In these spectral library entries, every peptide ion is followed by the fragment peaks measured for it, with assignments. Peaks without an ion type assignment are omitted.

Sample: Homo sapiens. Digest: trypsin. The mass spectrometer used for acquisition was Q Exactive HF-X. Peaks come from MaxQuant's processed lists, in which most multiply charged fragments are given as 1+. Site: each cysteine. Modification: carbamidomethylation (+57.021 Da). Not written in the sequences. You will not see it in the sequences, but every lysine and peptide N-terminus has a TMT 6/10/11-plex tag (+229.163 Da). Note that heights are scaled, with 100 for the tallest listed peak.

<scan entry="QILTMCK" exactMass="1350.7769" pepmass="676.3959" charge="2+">
<mz>230.17 330.23 358.23 376.28 443.32 471.32 536.31 584.40 667.35 685.45 768.40 881.48 994.57 1351.79</mz>
<h>100 16 46 18 6 23 12 12 8 9 13 12 7 37</h>
<ion>"whole tag" "a1" "b1" "y1" "a2" "b2" "y2" "b3" "y3" "b4" "y4" "y5" "y6" "parent"</ion>
</scan>
Confidence: 99%